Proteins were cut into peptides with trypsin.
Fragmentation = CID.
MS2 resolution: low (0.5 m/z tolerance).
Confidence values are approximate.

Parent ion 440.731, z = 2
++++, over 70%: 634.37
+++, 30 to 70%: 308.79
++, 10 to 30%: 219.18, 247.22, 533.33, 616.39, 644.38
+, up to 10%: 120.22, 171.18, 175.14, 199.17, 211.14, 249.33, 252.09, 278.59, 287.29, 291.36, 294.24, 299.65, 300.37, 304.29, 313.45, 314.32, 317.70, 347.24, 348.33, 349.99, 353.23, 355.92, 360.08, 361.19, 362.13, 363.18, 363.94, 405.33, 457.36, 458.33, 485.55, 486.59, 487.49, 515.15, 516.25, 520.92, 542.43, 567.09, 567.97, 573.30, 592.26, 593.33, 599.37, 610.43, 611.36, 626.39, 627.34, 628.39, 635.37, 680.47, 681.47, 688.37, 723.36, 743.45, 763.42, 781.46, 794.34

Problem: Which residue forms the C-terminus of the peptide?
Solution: Arginine [R].

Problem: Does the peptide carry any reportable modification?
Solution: No, there is none to report.

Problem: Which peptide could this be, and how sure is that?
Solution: VFTQTER [0.99]

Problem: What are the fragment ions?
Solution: 634.37 = y5+ | 308.79 = y5-H2O++ | 247.22 = b2+ | 219.18 = a2+ | 533.33 = y4+ | 616.39 = y5-H2O+ | 763.42 = y6-H2O+ | 348.33 = b3+ | 781.46 = y6+ | 458.33 = b4-H2O+ | 175.14 = y1+ | 304.29 = y2+ | 635.37 = y5+ iso1 | 688.37 = b6-H2O+ | 120.22 = F immonium | 405.33 = y3+

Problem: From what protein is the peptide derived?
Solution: Dihydrofolate reductase (B9G79_03225, A0A1Z3N590, Bdellovibrio bacteriovorus), residues 146 to 152.

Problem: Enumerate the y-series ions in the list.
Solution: y1, y2, y3, y4, y5 and y6.

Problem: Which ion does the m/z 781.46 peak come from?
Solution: The ion y6+ accounts for m/z 781.46: the last 6 residues (FTQTER), charge 1+.

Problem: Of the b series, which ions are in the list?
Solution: b2 and b3.